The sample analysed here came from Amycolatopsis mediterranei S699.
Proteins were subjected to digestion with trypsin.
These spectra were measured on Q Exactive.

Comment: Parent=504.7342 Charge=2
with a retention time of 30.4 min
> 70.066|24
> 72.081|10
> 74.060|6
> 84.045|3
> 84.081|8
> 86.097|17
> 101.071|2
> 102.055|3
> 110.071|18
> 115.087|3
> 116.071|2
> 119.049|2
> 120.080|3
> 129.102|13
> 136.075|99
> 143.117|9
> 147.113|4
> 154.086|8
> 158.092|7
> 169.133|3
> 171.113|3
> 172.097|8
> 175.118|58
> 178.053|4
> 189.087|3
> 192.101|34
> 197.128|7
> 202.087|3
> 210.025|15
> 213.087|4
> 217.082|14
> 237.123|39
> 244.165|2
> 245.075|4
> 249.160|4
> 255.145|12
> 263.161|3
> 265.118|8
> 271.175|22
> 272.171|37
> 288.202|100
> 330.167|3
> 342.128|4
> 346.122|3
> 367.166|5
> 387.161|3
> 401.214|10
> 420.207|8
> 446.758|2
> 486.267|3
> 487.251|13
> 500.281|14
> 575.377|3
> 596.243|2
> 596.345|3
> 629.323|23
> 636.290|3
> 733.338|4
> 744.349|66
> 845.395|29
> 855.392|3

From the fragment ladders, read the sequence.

The precursor is at m/z 504.7342, its charge is 2+, and its neutral mass is 1007.454 Da.

y series, C-terminal end first, starting from the mass of water plus a proton (19.018):
y1 175.118: +156.100 = R
y2 272.171: +97.053 = P
y3 401.214: +129.043 = E
y4 500.281: +99.067 = V
y5 629.323: +129.042 = E
y6 744.349: +115.026 = D
y7 845.395: +101.046 = T
Remaining mass between the last y ion and MH+: 163.07 = Y

Matched to YTDEVEPR, 1007.456 Da calc.

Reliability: 99%
Peaks accounted for:
mz,ion
175.118,y1 +R
272.171,y2 +P
401.214,y3 +E
500.281,y4 +V
629.323,y5 +E
744.349,y6 +D
845.395,y7 +T
265.118,b2 +YT
158.092,y1-NH3
255.145,y2-NH3
237.123,a2
189.087,TD-CO internal
217.082,TD internal
245.075,DE internal
346.122,TDE internal
70.066,imm P
72.081,imm V
74.060,imm T
84.045,imm E-H2O
102.055,imm E
136.075,imm Y